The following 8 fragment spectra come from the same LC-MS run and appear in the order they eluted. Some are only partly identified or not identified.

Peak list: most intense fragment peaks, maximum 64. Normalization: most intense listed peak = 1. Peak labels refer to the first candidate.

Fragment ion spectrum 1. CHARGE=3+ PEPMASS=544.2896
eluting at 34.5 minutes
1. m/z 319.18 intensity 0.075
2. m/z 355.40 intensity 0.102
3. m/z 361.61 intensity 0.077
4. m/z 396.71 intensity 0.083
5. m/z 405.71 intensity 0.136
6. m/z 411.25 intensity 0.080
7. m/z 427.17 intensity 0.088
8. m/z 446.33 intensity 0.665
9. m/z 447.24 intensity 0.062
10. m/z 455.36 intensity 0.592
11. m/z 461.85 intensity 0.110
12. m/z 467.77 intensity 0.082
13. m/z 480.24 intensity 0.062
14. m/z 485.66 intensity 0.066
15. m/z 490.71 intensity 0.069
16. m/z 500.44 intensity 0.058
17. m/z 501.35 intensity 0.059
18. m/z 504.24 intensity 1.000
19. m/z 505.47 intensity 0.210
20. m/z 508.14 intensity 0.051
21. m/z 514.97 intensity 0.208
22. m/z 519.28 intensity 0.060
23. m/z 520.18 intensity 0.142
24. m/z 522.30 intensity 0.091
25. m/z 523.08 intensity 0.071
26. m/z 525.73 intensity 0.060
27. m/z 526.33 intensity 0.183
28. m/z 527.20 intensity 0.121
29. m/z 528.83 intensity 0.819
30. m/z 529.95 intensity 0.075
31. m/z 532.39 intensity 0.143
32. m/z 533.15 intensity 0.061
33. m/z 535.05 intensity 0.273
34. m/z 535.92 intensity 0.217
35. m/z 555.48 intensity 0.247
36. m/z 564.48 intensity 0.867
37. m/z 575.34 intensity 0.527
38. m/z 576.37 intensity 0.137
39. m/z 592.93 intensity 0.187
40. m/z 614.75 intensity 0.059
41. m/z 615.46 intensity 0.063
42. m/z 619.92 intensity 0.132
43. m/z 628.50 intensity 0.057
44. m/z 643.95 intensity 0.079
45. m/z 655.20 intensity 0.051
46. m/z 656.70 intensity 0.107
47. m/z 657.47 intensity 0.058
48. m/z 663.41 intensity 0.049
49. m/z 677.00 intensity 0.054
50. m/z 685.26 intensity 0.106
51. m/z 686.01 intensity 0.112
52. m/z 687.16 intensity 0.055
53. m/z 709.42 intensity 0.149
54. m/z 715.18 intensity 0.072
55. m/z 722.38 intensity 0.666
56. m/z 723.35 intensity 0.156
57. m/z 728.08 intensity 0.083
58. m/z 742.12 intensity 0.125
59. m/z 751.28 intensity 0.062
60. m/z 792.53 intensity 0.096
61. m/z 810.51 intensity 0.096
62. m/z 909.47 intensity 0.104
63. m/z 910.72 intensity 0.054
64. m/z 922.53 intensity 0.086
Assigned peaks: {"319.18": "y2 +D(+57.02)K", "504.24": "y4 +GQ", "575.34": "y5 +A", "722.38": "y6 +F", "411.25": "y7++ +V", "922.53": "y8 +T", "461.85": "y8++", "709.42": "b6", "355.40": "b6++", "810.51": "b7 +T", "405.71": "b7++", "909.47": "b8 +V", "455.36": "b8++", "528.83": "b9++ +F", "564.48": "b10++ +A", "592.93": "b11++ +G", "480.24": "b4-NH3", "446.33": "b8-H2O++", "555.48": "b10-H2O++", "576.37": "y5 isotope", "723.35": "y6 isotope"}
Best hit: RPDQLVTVFAGQD(+57.02)K
Probability correct: 0.70
Neutral mass: 1629.847 Da

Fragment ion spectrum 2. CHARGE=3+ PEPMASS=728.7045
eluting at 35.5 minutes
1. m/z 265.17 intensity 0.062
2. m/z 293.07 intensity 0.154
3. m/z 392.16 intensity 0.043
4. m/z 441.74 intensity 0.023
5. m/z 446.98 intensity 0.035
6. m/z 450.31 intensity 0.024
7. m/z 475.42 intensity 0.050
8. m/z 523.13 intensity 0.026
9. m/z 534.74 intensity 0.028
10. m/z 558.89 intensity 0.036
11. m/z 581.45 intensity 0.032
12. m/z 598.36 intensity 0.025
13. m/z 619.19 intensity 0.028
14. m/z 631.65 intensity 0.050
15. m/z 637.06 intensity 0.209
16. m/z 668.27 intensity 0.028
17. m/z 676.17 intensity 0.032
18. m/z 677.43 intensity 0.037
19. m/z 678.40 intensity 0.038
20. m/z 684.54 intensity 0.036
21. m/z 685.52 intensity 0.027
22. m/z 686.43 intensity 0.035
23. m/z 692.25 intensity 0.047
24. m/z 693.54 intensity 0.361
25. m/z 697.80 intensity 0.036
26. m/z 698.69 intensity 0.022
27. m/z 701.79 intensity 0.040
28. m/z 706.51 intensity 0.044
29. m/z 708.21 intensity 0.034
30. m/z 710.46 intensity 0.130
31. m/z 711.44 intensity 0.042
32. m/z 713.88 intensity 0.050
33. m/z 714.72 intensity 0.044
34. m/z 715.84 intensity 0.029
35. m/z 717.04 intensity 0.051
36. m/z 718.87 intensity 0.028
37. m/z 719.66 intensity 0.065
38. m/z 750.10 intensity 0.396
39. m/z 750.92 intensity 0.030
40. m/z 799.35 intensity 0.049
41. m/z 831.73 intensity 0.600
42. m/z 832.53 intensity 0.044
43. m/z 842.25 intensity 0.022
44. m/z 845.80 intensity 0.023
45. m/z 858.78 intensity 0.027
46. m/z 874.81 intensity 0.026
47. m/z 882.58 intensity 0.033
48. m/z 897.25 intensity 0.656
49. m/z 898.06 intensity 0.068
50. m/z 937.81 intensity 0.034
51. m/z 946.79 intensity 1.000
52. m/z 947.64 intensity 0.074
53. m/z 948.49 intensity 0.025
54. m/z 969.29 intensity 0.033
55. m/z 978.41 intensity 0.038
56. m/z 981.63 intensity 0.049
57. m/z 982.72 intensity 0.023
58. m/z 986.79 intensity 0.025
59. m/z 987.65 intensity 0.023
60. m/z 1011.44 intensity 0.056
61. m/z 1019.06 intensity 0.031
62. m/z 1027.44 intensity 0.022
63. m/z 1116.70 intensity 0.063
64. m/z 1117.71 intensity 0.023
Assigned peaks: {"677.43": "y5", "558.89": "y9++", "637.06": "y10++ +R", "693.54": "y11++ +I", "750.10": "y12++ +I", "831.73": "y13++ +Y", "897.25": "y14++ +M", "946.79": "y15++ +V", "293.07": "b2 +YE", "392.16": "b3 +V", "523.13": "b4 +M", "799.35": "b6 +YI", "265.17": "a2"}
Best hit: YEVMYIIRPNIDE(+57.02)ESKK
Probability correct: 0.30
Close rivals: YEVMYIIRPNIDEE(+57.02)SKK (prob. 0.30); YEVMYIIRPNIDEESK(+57.02)K (prob. 0.05)
The fragments leave the site open.
Neutral mass: 2183.092 Da

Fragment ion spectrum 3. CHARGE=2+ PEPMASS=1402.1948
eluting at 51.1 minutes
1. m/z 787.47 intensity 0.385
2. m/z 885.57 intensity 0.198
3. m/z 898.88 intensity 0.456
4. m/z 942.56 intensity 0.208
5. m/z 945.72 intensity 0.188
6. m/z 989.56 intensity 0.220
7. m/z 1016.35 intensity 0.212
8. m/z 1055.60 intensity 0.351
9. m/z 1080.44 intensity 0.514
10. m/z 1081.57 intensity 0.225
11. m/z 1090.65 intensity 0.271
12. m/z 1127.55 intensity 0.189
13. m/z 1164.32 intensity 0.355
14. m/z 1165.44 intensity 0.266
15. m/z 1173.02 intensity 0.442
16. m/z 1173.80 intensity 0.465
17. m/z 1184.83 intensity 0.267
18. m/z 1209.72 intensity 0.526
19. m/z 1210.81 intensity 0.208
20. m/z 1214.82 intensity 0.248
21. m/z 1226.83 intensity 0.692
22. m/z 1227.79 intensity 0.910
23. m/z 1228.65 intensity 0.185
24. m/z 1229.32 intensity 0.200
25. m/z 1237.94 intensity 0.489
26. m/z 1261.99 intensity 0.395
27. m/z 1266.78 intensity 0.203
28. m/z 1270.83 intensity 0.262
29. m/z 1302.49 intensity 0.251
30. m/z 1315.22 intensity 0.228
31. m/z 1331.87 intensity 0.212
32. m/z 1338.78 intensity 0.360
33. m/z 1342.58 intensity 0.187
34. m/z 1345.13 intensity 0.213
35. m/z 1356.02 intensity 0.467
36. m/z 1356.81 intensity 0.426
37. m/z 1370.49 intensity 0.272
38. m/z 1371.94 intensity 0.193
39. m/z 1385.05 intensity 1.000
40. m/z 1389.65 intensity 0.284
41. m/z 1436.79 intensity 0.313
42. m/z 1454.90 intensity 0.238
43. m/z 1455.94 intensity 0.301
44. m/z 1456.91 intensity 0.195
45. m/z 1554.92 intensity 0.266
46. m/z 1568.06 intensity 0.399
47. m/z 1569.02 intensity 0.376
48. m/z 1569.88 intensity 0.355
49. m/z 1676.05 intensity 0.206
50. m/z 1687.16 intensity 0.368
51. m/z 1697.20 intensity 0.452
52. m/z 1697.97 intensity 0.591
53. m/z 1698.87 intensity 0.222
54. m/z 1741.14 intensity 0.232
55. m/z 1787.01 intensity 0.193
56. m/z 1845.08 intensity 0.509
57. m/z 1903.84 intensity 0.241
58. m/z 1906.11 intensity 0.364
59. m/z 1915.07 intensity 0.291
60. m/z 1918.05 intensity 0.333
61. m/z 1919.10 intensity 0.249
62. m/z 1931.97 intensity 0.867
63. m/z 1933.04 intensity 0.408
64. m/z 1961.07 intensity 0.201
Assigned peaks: {"1227.79": "y12", "1356.81": "y13 +E", "1455.94": "y14 +V", "1697.97": "y16 +EI", "1845.08": "y17 +F", "1931.97": "y18 +S", "1016.35": "y19++ +V", "1237.94": "y23++", "1302.49": "y24++ +E", "1961.07": "b18", "1915.07": "y18-NH3", "942.56": "b9-NH3", "1228.65": "y12 isotope", "1456.91": "y14 isotope", "1698.87": "y16 isotope", "1933.04": "y18 isotope"}
Best hit: SLEEGQEVSFEIVEGNRGPQASN(+0.98)VVK
Probability correct: 0.35
Close rivals: SLEEGQEVSFEIVEGN(+0.98)RGPQASNVVK (prob. 0.30); SLEEGQEVSFEIVEGNRGPQ(+0.98)ASNVVK (prob. 0.25)
The fragments leave the site open.
From protein: Cold shock protein CspD (cspD, P51777) | Neutral mass: 2802.375 Da

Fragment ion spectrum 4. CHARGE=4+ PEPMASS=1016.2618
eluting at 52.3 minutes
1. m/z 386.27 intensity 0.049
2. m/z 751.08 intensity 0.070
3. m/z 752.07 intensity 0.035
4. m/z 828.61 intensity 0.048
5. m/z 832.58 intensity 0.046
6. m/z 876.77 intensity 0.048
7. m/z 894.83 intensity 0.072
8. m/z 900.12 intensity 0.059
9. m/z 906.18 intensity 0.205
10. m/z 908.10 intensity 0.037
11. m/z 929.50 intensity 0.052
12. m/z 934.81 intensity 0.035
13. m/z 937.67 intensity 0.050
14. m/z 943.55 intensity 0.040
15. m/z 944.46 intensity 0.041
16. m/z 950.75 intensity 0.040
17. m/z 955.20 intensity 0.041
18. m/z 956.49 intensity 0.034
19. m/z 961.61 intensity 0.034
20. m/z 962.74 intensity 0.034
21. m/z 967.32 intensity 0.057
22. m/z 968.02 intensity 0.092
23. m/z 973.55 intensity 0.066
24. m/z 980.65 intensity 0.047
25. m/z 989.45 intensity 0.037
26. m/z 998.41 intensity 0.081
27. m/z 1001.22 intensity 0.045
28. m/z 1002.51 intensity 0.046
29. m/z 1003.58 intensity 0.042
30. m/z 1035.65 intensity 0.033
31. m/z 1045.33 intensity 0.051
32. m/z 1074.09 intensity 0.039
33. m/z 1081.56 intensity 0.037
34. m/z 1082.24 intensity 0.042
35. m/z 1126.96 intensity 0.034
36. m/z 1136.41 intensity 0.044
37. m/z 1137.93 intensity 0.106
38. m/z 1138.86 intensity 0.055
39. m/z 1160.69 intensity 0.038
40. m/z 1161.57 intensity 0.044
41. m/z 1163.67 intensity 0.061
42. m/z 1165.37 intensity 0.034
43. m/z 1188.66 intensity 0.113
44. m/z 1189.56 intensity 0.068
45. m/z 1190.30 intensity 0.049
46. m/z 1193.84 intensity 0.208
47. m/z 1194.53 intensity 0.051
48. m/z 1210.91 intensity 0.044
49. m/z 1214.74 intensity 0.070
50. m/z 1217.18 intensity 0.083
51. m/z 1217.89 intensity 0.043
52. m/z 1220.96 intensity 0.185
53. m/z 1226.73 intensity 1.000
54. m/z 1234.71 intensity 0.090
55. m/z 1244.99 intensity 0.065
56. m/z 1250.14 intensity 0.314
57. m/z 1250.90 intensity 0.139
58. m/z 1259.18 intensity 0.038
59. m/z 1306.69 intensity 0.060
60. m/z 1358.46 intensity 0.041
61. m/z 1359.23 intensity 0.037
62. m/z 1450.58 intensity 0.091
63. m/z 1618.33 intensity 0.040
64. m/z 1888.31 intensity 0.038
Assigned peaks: {"386.27": "y4", "828.61": "y8", "929.50": "y9 +T", "1163.67": "y11 +FS", "1234.71": "y12 +A", "751.08": "b13++", "1081.56": "b19++", "1137.93": "b20++ +L", "1188.66": "b21++ +T", "1217.18": "b22++ +G", "1358.46": "b25++ +PNA", "906.18": "b25+++", "1450.58": "b27++ +IA", "1226.73": "b34+++", "1250.14": "b35+++ +A", "998.41": "y10-H2O"}
Best hit: NTMTRRAVEQAELN(+0.98)GLNDFLTGPNAIAFSTEDVVAPAK
Probability correct: 0.25
Neutral mass: 4061.018 Da

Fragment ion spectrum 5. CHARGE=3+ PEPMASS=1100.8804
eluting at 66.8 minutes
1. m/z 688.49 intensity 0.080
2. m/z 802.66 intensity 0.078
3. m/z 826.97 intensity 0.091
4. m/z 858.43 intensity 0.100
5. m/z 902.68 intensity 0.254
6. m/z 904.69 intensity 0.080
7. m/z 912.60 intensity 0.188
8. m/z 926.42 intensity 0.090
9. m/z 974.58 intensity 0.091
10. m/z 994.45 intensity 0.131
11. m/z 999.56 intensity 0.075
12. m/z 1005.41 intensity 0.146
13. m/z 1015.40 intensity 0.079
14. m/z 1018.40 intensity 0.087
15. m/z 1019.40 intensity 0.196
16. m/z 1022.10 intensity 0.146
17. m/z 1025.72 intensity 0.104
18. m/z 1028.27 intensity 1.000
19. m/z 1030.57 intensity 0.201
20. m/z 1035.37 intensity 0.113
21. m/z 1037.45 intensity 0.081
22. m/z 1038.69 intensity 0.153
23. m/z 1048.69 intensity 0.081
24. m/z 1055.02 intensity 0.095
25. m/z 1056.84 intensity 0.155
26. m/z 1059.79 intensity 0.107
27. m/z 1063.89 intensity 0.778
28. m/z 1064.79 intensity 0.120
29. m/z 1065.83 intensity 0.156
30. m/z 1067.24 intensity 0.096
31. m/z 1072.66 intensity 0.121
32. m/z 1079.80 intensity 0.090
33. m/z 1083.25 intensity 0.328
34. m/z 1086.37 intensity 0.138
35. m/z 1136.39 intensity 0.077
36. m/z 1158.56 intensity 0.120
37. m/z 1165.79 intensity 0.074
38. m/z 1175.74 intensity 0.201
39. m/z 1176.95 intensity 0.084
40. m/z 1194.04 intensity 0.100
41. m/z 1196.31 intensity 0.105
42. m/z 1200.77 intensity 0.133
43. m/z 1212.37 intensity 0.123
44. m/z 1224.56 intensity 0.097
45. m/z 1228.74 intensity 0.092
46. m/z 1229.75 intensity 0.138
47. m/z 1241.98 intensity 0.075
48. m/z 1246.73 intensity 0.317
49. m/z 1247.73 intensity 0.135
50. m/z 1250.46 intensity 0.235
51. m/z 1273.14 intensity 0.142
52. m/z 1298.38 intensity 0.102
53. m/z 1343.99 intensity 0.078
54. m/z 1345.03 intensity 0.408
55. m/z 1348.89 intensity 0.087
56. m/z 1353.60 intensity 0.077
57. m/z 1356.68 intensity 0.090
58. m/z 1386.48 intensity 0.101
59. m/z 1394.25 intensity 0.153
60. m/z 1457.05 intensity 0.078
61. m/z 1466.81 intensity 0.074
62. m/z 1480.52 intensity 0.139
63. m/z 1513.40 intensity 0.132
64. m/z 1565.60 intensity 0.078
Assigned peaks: {"688.49": "y6", "902.68": "y8 +TI", "1030.57": "y9 +Q", "1028.27": "y19++", "1063.89": "y20++ +A", "1165.79": "y22++ +GF", "1345.03": "y26++", "1394.25": "y27++ +V", "1480.52": "y29++ +TA", "1175.74": "b12", "1246.73": "b13 +A", "1079.80": "b22++", "1136.39": "b23++ +L", "1356.68": "b27++", "1457.05": "b29++ +EA", "1513.40": "b30++ +I", "1158.56": "b12-NH3", "1228.74": "b13-H2O", "1229.75": "b13-NH3", "1241.98": "b25-H2O++", "1298.38": "b26-H2O++", "1247.73": "b13 isotope"}
Best hit: (+57.02)-GLNTAVGDEGGFAPNLGSNEEALQTIVEAIEK
Probability correct: 0.25
Neutral mass: 3299.619 Da

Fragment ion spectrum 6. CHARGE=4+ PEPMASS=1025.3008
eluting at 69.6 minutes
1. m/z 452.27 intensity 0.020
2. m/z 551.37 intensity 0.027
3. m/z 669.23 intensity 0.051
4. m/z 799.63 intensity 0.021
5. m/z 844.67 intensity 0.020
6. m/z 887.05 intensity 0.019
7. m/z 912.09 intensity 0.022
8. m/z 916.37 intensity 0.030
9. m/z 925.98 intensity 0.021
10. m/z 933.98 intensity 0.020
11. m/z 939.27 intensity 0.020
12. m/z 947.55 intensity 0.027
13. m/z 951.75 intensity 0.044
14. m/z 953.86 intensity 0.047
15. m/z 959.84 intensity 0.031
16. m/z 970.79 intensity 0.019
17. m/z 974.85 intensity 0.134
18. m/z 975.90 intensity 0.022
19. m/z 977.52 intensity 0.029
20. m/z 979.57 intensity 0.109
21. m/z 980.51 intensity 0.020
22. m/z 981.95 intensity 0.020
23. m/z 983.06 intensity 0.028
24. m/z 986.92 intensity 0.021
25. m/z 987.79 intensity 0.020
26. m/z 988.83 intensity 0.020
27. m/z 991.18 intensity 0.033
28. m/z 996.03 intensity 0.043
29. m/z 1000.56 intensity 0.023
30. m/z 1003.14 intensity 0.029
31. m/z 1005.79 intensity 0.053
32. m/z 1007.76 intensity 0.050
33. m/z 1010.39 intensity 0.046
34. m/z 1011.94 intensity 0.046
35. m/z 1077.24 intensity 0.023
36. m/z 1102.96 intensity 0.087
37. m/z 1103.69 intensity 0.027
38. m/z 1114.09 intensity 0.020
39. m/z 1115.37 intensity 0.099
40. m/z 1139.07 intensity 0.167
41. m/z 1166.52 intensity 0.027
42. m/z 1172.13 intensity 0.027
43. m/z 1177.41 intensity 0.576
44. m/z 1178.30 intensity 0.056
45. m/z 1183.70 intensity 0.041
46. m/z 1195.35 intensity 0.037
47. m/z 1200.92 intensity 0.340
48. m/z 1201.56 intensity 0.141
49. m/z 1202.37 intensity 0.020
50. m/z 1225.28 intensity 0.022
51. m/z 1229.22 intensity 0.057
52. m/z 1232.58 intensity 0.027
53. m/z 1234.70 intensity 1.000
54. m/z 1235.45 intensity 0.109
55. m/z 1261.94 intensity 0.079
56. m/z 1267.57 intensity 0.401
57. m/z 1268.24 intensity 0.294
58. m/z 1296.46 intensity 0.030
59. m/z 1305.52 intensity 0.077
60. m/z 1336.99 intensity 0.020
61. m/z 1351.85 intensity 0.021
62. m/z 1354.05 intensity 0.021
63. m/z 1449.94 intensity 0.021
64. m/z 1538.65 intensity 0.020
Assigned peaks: {"1166.52": "y10", "1102.96": "y21++", "1139.07": "y33+++", "1177.41": "y34+++ +D", "1200.92": "y35+++ +A", "1234.70": "y36+++ +T", "1267.57": "y37+++ +V", "996.03": "b20++", "551.37": "b6-H2O", "1115.37": "y32+++ or b23-H2O++"}
Best hit: ALIVTADANEAVALSARNIPGVTVVEAN(+0.98)GINVLDVVNHEK isolated at M+1
Probability correct: 0.45
Close rivals: ALIVTADANEAVALSARNIPGVTVVEAN(+0.98)GIN(+0.98)VLDVVNHEK (prob. 0.15); ALIVTADANEAVALSARNIPGVTVVEAN(+0.98)GINVLDVVN(+0.98)HEK (prob. 0.10)
Neutral mass: 4097.174 Da (M+1 peak)

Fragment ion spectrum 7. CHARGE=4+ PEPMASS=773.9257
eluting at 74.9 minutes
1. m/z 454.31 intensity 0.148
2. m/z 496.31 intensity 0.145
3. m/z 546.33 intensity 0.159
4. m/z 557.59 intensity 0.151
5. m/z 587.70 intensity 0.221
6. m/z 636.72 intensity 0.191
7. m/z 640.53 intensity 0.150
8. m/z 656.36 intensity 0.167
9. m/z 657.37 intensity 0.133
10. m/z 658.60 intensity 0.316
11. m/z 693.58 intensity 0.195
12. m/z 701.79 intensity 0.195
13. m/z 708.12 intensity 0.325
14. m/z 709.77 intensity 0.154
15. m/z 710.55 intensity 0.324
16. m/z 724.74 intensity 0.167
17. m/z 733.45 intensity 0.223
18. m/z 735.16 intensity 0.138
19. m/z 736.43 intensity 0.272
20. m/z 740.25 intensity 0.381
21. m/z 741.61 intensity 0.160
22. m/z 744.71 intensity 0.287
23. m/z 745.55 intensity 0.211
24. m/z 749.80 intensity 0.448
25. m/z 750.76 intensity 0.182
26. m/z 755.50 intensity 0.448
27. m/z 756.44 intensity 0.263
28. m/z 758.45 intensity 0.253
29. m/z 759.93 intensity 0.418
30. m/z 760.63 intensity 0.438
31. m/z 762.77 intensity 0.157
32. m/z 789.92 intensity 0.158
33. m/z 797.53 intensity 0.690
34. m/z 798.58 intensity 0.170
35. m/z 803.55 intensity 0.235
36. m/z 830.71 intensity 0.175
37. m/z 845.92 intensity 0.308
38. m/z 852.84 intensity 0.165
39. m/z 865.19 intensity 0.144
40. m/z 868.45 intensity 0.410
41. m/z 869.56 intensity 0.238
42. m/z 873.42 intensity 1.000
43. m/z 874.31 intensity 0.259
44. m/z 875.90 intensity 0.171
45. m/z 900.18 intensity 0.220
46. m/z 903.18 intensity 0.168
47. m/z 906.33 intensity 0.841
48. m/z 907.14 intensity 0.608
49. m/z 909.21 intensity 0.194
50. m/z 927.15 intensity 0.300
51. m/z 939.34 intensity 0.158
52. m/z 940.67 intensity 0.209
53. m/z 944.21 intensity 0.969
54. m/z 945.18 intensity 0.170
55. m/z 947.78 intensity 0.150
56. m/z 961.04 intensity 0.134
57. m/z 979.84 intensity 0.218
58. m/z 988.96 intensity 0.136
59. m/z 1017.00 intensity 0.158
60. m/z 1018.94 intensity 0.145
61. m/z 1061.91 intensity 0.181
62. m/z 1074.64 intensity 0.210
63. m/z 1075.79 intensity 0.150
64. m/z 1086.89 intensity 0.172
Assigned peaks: {"797.53": "y7", "868.45": "y8 +A", "845.92": "y16++", "656.36": "b6", "803.55": "b7 +F", "758.45": "b14++", "798.58": "y7 isotope", "869.56": "y8 isotope"}
Best hit: (+26.02)-IGMTQVFAENGDLIPVTVIEAAPNVVLQK
Probability correct: 0.35
Neutral mass: 3091.674 Da

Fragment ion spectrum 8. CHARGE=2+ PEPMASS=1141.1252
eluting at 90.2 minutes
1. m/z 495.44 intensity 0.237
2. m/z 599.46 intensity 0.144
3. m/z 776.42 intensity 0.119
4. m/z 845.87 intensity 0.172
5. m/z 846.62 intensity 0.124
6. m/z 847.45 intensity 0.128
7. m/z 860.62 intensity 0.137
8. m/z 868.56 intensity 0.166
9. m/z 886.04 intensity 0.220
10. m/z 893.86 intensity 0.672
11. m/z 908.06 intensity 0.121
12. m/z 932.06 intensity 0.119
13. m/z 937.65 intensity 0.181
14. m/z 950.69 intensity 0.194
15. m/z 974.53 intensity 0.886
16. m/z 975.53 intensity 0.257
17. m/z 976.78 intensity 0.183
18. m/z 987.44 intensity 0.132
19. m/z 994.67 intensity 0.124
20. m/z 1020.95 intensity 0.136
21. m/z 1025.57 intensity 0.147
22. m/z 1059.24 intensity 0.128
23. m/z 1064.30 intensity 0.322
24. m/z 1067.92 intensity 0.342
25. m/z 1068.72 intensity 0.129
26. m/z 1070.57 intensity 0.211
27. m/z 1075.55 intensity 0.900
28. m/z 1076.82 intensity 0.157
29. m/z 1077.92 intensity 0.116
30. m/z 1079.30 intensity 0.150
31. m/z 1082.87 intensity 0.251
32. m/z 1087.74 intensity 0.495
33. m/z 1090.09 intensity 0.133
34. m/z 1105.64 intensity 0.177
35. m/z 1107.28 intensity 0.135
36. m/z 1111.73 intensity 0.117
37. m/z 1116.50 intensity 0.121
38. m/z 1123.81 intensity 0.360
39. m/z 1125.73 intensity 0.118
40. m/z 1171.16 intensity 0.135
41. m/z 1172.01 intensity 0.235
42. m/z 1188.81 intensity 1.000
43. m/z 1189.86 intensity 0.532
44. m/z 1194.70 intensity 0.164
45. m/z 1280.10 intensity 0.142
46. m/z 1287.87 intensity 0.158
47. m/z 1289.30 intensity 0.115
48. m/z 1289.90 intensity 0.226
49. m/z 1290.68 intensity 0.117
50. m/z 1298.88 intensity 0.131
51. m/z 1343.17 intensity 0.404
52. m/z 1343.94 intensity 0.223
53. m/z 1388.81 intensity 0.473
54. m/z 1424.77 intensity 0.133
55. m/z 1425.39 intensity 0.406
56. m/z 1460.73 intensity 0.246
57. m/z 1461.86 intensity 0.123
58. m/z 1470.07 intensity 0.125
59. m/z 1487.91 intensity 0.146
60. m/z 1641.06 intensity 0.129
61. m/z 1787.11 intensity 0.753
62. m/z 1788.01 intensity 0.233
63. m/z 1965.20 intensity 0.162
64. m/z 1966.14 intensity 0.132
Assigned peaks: {"860.62": "y8", "974.53": "y9 +N", "1087.74": "y10 +L", "1188.81": "y11 +T", "1287.87": "y12 +V", "1388.81": "y13 +T", "1487.91": "y14 +V", "845.87": "y16++ +SD", "1787.11": "y17 +P", "950.69": "y18++ +I", "495.44": "b4", "994.67": "b9", "1194.70": "b11 +VT", "1965.20": "b18", "1289.90": "b12-H2O", "893.86": "y17++ or b8", "975.53": "y9 isotope", "1189.86": "y11 isotope", "1788.01": "y17 isotope", "1966.14": "b18 isotope"}
Best hit: (+26.02)-LLEIPSDVTVTLNDNNTVAVK
Probability correct: 0.75
Neutral mass: 2280.236 Da

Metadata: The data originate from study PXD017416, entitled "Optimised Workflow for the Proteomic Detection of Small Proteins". Material from Bacillus subtilis subsp. subtilis str. 168 was analysed. Experimental condition: strain: 168 trp+; material: cells (intracellular proteins); extract: Lys-C digest; method: LTQ Orbitrap Elite, CID. These are CID spectra. Fragment tolerance: 0.5 m/z.